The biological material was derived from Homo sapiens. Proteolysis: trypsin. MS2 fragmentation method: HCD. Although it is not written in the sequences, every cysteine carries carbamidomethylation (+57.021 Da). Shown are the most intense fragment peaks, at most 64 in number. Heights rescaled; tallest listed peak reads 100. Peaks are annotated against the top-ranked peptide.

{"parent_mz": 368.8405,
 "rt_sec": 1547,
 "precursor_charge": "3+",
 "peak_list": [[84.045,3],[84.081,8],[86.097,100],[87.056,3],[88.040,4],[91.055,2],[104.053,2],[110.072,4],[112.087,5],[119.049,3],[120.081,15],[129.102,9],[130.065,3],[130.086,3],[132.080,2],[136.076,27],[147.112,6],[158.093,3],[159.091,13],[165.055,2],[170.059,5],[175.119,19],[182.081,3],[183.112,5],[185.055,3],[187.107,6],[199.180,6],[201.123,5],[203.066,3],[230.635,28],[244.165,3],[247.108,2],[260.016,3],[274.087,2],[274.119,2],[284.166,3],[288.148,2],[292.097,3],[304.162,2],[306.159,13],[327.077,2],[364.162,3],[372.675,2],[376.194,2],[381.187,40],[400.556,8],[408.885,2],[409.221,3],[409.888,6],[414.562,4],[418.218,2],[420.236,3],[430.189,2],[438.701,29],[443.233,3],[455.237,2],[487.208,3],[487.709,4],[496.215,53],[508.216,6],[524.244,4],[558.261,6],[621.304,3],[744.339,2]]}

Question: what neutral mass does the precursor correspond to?
1103.500 Da, found by subtracting 1.00728 from the m/z and multiplying the difference by 3.

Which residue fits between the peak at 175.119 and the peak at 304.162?
The two peaks differ by 129.043; this matches glutamate (E), residue mass 129.043.

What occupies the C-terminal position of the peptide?
The residue is arginine (R).

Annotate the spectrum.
{"y(1) +R": 175.12, "y(2) +E": 304.16, "y(3)²⁺ +R": 230.64, "y(4)²⁺ +D": 288.15, "y(5)²⁺ +W": 381.19, "y(6)²⁺ +D": 438.70, "y(7)²⁺ +D": 496.22, "y(1)-NH3": 158.09, "y(3)-NH3": 443.23, "y(4)-NH3": 558.26, "y(5)-NH3": 744.34, "y(5)-NH3²⁺": 372.68, "y(6)-NH3²⁺": 430.19, "y(7)-H2O²⁺": 487.21, "a(2)": 201.12, "imm(E-H2O)": 84.05, "imm(L/I)": 86.10, "imm(D)": 88.04, "imm(R-NH3)": 112.09, "imm(W)": 159.09}

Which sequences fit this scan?
LDDWDRER (secure, 99%)

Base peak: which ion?
For m/z 86.097, the assignment is imm(L/I): the immonium ion of leucine or isoleucine.

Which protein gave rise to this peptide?
YLP motif-containing protein 1 (YLPM1, P49750), residues 1218 to 1225.

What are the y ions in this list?
y1, y2, y3, y4, y5, y6 and y7.